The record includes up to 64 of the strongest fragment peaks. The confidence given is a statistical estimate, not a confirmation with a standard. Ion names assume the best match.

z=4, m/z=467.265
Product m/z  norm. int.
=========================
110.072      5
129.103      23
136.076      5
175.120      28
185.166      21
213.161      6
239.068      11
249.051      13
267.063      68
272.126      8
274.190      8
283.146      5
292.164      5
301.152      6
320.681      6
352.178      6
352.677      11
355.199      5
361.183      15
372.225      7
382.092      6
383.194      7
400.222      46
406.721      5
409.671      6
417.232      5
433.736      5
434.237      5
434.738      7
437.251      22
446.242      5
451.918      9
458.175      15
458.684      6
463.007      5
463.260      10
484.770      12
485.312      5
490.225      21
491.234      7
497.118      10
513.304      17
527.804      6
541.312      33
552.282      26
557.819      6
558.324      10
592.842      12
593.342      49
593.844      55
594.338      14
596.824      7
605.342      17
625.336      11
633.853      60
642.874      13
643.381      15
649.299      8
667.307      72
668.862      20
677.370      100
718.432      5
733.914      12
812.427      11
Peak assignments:
175.12	y1
361.18	y3
490.23	y4
812.43	y7
406.72	y7++
484.77	y8++
541.31	y9++
605.34	y10++
633.85	y11++
677.37	y12++
451.92	y12+++
733.91	y13++
301.15	b3
400.22	b4
513.30	b5
527.80	b10++
596.82	y10-NH3++
625.34	y11-NH3++
668.86	y12-NH3++
283.15	b3-H2O
383.19	b4-NH3
292.16	b6-NH3++
372.23	a4
485.31	a5
463.01	prec-NH3++++
185.17	VI-CO internal
213.16	VI internal
272.13	GDV internal
355.20	PKE internal
463.26	prec-NH3++++ iso1
Best match: KGDVISGQIRPPKEGER
Confidence: very strong
Not ruled out: nothing close
Calculated monoisotopic mass: 1865.0119 Da; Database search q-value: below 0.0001; From protein: Transcription termination factor Rho (rho, A0A4V0YRD9); Position in protein: 93-109; Measured neutral mass: 1865.031 Da; Order not fixed by the main ion series: K1-D3, P11-K13, G15-E16

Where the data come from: Conditions of this sample: material: cells; genotype: wild type; treatment: electron donor: ethanol; dose: 20 mM; medium: sulfate basal medium with cobalt and vitamin B12; time: mid-exponential phase. Peptides were produced with trypsin as the protease. Note that the data were acquired on Orbitrap Exploris 480 with HCD fragmentation.